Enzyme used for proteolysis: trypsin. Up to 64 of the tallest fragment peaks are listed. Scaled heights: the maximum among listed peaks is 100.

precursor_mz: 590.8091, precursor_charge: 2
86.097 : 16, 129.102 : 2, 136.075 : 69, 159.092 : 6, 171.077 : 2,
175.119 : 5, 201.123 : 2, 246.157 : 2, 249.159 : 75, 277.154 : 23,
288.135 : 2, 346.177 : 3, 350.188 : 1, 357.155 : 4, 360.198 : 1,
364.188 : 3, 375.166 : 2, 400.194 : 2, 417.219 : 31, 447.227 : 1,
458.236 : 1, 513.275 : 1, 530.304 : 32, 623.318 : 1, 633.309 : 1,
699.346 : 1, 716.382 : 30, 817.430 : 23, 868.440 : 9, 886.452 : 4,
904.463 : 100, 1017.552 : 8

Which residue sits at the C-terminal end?
Arginine [R].

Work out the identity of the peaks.
imm(L/I): 86.097
imm(Y): 136.075
imm(W): 159.092
y(1): 175.119
internal LS: 201.123
y(2): 246.157
a(2): 249.159
b(2): 277.154
internal TW: 288.135
b(3)-H2O: 346.177
internal STW-H2O: 357.155
y(3): 360.198
b(3): 364.188
internal STW: 375.166
y(4)-NH3: 400.194
y(4): 417.219
b(4)-H2O: 447.227
internal TWLG: 458.236
y(5)-NH3: 513.275
y(5): 530.304
b(5)-H2O: 633.309
y(6): 716.382
y(7): 817.430
y(8)-H2O: 886.452
y(8): 904.463
y(9): 1017.552

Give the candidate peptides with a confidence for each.
YLSTWLGNAR - almost certain, 99%

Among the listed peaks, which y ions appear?
y1, y2, y3, y4, y5, y6, y7, y8 and y9.